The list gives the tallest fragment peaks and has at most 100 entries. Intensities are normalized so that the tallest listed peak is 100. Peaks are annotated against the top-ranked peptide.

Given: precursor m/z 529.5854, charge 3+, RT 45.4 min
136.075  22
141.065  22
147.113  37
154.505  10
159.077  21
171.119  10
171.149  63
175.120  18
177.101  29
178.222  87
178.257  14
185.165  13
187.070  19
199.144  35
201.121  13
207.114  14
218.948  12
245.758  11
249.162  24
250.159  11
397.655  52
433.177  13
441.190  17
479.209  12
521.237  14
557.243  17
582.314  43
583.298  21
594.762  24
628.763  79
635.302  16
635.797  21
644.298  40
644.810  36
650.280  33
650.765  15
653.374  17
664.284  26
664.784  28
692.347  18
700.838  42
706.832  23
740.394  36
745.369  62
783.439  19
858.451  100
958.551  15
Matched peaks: no ion series assigned
Top hit: none found

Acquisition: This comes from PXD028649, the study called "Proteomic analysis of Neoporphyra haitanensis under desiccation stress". Sample: Pyropia haitanensis. Freeze-dried thalli lysed in SDT buffer, acetone-precipitated, trypsin-digested, desalted; peptides fractionated and analysed by nano-LC (Easy-nLC 1200, PepMap C18) MS/MS on an Orbitrap Fusion Lumos; label-free quantification. Sample details: material: thalli; treatment: desiccation to 5% relative water content. Protein cleavage by trypsin. Instrument: Orbitrap Fusion Lumos, HCD.